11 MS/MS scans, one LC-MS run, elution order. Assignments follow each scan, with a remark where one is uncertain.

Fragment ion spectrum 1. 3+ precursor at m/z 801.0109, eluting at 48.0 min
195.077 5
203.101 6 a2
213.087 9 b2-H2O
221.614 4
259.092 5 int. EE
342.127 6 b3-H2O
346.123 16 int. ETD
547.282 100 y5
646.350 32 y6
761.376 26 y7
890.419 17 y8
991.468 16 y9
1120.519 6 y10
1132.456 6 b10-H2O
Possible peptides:
- ETEETDKSETMETEDVPTSSR | highly likely
Chemical formula: C94H153N25O46S
Error: -0.6 ppm
Explained intensity: 97%
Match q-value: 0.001

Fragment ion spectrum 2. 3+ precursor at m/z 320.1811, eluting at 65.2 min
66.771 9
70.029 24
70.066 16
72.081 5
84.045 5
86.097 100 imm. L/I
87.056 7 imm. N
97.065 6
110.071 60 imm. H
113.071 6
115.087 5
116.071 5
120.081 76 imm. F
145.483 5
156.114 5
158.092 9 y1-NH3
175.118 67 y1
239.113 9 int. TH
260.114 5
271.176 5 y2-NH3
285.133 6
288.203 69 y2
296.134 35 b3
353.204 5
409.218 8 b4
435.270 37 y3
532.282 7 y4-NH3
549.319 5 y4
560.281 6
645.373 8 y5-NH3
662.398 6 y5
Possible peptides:
- GTHINFLR with an M+1 precursor | almost certain
Chemical formula: C43H68N14O11
Explained intensity: 82%
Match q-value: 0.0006

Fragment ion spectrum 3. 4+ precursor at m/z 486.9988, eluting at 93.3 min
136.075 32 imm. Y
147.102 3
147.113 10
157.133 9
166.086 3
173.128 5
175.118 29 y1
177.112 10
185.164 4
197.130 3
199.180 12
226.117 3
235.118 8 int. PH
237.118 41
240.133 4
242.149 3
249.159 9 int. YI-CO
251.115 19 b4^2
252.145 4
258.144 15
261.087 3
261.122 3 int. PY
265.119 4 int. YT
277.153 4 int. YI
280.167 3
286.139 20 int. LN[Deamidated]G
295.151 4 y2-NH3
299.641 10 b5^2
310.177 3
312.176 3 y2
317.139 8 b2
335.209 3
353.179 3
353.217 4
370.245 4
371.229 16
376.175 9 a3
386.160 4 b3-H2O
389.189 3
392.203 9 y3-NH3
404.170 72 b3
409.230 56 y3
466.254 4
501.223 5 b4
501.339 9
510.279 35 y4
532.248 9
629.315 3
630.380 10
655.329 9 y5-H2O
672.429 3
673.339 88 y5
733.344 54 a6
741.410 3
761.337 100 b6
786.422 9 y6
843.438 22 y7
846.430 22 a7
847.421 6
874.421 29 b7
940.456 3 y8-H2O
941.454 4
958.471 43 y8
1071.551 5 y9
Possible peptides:
- RC[Carbamidomethyl]SPPYILN[Deamidated]GIYTPHR | highly likely
Chemical formula: C87H133N25O24S
Error: -0.8 ppm
Explained intensity: 77%

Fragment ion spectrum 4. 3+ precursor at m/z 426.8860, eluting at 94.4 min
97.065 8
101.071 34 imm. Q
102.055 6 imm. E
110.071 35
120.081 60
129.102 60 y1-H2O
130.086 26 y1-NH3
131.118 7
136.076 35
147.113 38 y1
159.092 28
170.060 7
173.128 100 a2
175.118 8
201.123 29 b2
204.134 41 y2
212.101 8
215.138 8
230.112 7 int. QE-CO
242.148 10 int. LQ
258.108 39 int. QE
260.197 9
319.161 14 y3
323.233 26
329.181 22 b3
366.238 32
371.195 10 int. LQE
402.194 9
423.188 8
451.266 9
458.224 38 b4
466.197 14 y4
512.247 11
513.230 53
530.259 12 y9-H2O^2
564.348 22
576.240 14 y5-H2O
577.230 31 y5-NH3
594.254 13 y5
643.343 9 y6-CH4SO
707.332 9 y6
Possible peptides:
- SLQELLQM[Oxidation]DGK with an M+1 precursor | almost certain
Chemical formula: C53H92N14O20S
Explained intensity: 60%
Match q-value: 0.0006

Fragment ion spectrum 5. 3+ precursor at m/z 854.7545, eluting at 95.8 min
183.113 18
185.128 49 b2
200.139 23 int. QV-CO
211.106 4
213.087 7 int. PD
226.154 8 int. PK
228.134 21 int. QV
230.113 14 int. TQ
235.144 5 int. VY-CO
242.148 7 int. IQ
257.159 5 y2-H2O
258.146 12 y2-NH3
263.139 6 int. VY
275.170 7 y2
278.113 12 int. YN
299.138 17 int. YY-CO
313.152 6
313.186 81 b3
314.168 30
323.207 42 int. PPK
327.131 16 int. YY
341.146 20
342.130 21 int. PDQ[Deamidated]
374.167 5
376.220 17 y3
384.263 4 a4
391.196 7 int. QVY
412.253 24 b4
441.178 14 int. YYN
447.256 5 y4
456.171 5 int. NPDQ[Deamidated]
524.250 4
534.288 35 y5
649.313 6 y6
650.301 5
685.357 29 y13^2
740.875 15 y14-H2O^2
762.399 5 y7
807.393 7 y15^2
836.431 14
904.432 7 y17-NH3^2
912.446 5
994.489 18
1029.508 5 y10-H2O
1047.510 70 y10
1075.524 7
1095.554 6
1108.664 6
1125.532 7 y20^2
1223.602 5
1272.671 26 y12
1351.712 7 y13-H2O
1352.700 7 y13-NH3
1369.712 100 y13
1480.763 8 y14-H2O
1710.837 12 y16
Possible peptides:
- AIQVYYNPDQ[Deamidated]PPKPGMIDSATQK | highly likely
- AIQVYYN[Deamidated]PDQPPKPGMIDSATQK | less likely
Positional isomers that this scan does not fully resolve.
Chemical formula: C114H176N28O37S
Error: -2.2 ppm
Explained intensity: 84%
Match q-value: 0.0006

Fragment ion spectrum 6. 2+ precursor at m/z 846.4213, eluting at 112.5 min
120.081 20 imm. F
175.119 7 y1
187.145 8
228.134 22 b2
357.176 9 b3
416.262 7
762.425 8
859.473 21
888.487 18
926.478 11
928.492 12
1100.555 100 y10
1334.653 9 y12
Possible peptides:
- LNESFPDAELETGLR with an M+1 precursor | highly likely
Chemical formula: C73H115N19O27
Explained intensity: 66%
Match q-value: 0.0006

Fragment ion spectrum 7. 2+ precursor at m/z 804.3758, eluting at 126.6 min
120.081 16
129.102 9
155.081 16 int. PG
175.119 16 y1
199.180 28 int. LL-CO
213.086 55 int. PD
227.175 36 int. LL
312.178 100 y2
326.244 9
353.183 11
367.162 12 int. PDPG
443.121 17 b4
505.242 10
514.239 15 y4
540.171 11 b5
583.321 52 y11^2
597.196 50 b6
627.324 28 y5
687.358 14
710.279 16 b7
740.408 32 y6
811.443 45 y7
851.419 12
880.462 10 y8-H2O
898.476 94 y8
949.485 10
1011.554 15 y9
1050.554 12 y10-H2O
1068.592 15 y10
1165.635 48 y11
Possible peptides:
- C[Pyro-carbamidomethyl]SPDPGLSALLSDHR | more likely than not

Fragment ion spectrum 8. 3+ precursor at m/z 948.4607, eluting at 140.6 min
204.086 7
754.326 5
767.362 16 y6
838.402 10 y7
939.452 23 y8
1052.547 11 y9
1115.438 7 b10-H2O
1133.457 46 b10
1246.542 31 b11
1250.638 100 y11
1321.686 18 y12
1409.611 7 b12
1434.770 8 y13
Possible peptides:
- LPQGC[Carbamidomethyl]AEQ[Deamidated]TM[Oxidation]IYLAPTLTASNYLDR | about even
- LPQ[Deamidated]GC[Carbamidomethyl]AEQTM[Oxidation]IYLAPTLTASNYLDR | less likely
- LPQGC[Carbamidomethyl]AEQTM[Oxidation]IYLAPTLTASNYLDR with an M+1 precursor | less likely

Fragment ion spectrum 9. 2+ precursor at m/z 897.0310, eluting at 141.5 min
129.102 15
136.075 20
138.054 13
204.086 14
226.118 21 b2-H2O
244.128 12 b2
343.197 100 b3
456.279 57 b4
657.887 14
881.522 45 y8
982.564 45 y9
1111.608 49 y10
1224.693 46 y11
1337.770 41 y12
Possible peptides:
- [Carbamyl]-TVVILIETPDGIPVKR | about even

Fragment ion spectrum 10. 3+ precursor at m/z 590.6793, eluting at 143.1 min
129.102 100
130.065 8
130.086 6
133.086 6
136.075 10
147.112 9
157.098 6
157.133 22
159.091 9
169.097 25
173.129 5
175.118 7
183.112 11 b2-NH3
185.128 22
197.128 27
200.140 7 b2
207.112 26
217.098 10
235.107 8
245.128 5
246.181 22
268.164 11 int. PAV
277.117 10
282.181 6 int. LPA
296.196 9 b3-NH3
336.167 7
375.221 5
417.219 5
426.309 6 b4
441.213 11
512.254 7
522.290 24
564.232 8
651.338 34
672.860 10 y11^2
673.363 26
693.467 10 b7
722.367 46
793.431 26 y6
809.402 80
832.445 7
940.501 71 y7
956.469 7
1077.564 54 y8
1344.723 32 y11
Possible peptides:
- KAILPAVHFNRPFLF | highly likely
Chemical formula: C88H132N22O17
Error: +1.1 ppm
Explained intensity: 29%
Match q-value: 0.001

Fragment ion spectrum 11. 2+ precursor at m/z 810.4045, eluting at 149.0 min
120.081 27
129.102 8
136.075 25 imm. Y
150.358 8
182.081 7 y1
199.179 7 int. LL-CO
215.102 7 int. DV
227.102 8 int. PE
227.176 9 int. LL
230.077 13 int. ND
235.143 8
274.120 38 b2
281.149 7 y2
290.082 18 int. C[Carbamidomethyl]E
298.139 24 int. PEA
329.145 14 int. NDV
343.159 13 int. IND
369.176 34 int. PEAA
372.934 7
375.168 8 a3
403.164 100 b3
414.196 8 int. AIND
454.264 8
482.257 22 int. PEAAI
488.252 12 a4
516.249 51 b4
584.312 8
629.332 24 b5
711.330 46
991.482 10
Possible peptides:
- IC[Carbamidomethyl]ELLPEAAINDVY | highly likely
Chemical formula: C72H114N16O24S
Error: +2.0 ppm
Explained intensity: 78%
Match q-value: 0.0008

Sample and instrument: Digested with trypsin. Acquisition was done on Q Exactive Plus.